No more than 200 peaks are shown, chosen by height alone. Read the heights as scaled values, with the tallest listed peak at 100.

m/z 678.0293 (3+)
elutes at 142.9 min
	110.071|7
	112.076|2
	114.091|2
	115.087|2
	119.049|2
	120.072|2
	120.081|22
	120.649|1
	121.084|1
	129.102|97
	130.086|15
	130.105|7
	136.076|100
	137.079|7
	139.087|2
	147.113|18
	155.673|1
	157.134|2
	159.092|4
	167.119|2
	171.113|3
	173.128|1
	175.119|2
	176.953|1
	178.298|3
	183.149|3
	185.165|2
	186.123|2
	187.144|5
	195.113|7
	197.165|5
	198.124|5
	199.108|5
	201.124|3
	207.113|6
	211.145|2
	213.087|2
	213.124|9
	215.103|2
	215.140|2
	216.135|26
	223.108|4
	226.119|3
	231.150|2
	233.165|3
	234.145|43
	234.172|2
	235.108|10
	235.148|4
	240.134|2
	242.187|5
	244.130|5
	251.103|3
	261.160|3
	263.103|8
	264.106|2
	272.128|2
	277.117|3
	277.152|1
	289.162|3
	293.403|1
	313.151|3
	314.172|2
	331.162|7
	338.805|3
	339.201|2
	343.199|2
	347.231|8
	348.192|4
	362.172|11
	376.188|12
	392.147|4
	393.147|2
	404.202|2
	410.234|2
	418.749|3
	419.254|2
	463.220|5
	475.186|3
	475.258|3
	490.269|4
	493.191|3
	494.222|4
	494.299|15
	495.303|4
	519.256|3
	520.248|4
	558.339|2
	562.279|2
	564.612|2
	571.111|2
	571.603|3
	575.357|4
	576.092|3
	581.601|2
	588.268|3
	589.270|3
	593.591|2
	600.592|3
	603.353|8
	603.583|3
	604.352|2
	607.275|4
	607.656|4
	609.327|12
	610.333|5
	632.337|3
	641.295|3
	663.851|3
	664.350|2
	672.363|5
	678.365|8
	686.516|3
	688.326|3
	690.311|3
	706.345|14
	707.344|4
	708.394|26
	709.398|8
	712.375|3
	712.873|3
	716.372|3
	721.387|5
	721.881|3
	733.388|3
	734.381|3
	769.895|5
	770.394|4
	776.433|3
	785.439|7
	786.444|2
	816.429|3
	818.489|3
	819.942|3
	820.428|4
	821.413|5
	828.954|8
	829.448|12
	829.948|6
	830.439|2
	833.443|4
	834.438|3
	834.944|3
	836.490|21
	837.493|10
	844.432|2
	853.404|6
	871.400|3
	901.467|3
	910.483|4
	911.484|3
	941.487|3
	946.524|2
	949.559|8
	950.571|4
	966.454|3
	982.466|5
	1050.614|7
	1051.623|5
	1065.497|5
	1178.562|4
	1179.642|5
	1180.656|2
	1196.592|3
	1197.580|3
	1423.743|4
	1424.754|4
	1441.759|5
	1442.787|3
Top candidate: (fo)-IAYSKDFETLKVDFLSK
Confidence in the match: probable, 90%
Chemical formula: C95H146N20O29; Monoisotopic mass: 2031.0565 Da; Protein: Glutathione S-transferase class-mu 26 kDa isozyme (P08515); Precursor neutral mass: 2031.066 Da; Residues the ladder does not order: I1-A2
Matched peaks: 114.091 (a1+), 120.081 (Imm-F), 121.084 (Imm-F isotope), 129.102 (y1-H2O+), 130.086 (y1-NH3+), 130.105 (y1-H2O+ isotope), 136.076 (Imm-Y), 137.079 (Imm-Y isotope), 147.113 (y1+), 173.128 (int LS-CO), 187.144 (int TL-CO), 195.113 (b2-H2O+), 201.124 (int LS), 207.113 (int AY-CO), 213.124 (b2+), 215.103 (int VD), 215.140 (int TL), 216.135 (y2-H2O+), 223.108 (int YS-CO), 233.165 (int FL-CO), 234.145 (y2+), 235.108 (int AY), 235.148 (y2+ isotope), 242.187 (int LK), 244.130 (int KD), 251.103 (int YS), 261.160 (int FL), 263.103 (int DF), 264.106 (int DF isotope), 277.117 (int FE), 313.151 (int SKD-H2O), 331.162 (int SKD), 343.199 (int KVD), 347.231 (y3+), 348.192 (a3+), 362.172 (int VDF), 376.188 (b3+), 392.147 (int DFE), 393.147 (int DFE isotope), 410.234 (y7-NH3++), 418.749 (y7++), 419.254 (y7++ isotope), 463.220 (b4+), 475.258 (int VDFL), 490.269 (int KVDF), 493.191 (int DFET), 494.299 (y4+), 495.303 (y4+ isotope), 609.327 (y5+), 610.333 (y5+ isotope), 672.363 (precursor-NH3+++), 688.326 (b6-H2O+), 706.345 (b6+), 707.344 (b6+ isotope), 708.394 (y6+), 709.398 (y6+ isotope), 712.375 (b12++), 712.873 (b12++ isotope), 721.387 (y12++), 769.895 (b13++), 770.394 (b13++ isotope), 776.433 (y13-H2O++), 785.439 (y13++), 818.489 (y7-H2O+), 819.942 (y14-H2O++), 820.428 (y14-NH3++), 828.954 (y14++), 836.490 (y7+), 837.493 (y7+ isotope), 853.404 (b7+), 901.467 (y15-H2O++), 910.483 (y15++), 949.559 (y8+), 982.466 (b8+), 1050.614 (y9+), 1051.623 (y9+ isotope), 1065.497 (b9-H2O+), 1178.562 (b10-H2O+), 1196.592 (b10+), 1423.743 (b12+), 1424.754 (y12-NH3+), 1441.759 (y12+)

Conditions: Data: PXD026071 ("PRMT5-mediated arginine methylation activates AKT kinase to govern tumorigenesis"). The analysed material came from Homo sapiens. Experimental condition: strain: HEK293T; material: cells; genotype: HA-AKT1 overexpression; time: 48 h post transfection; extract: HA immunoprecipitation, AKT1 gel band. The proteins were cleaved with trypsin. Instrument = Orbitrap Fusion Lumos; fragmentation = HCD.